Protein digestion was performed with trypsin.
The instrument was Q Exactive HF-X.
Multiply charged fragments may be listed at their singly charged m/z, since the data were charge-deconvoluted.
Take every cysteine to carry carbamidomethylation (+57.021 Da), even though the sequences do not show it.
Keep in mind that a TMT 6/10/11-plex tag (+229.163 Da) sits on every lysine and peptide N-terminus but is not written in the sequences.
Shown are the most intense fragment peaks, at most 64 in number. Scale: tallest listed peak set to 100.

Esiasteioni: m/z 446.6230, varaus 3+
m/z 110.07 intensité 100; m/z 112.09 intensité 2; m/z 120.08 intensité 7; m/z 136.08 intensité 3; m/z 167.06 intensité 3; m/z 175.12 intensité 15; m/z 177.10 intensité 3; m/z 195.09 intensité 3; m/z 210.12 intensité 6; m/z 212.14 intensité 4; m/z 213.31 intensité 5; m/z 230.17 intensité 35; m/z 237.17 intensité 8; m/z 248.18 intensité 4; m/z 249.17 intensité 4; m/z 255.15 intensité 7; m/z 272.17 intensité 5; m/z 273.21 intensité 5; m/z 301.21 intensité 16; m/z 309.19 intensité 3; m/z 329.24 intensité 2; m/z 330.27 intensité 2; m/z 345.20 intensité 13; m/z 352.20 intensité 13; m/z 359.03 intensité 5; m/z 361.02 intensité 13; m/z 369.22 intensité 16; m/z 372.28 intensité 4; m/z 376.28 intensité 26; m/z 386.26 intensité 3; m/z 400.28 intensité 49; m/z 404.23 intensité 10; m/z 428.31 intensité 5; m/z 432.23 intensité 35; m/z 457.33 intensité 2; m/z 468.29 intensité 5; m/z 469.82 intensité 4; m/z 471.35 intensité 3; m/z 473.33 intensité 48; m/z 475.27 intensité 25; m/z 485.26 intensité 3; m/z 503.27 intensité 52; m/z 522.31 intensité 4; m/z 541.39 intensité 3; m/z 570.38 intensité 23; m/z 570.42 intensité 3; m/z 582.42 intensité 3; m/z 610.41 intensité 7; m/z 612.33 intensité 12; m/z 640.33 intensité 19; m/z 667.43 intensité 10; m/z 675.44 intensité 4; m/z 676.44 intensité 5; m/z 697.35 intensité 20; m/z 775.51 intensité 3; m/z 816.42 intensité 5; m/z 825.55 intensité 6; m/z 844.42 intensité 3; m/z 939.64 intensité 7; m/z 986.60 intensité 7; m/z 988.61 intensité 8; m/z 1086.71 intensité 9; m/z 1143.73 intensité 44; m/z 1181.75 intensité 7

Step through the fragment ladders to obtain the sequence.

With a charge of 3+, the precursor at m/z 446.6230 amounts to 1336.847 Da as a neutral molecule.

Start at 19.018 (water plus a proton) and follow the y series from the C-terminus:
y1 376.28: +357.26 = K(+229.16)
y2 473.33: +97.05 = P
y3 570.38: +97.05 = P
From the end of the y ladder to the whole peptide (MH+): 767.47 = an open gap

b ions: N-terminus first, starting mass one proton (1.007):
b1 301.21: +300.20 = A with the terminal +229.16
b2 400.28: +99.07 = V
b4 610.41: +210.13 = a gap consistent with L/I + P
b5 667.43: +57.02 = G

The complement of y 570.38 lies 101.05 from b 667.43: T

Result: AV<210.13>GTPPK, incomplete where a mass is shown.

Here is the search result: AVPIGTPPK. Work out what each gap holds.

PI weighs 210.137, for the gap of 210.13.
Peptide mass: 1336.848 Da (calculated).

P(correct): 99%
Peak identities: 376.28 -> y1; 473.33 -> y2; 237.17 -> y2++; 570.38 -> y3; 301.21 -> b1; 400.28 -> b2; 610.41 -> b4; 667.43 -> b5; 273.21 -> a1; 372.28 -> a2; 582.42 -> a4; 230.17 -> intact tag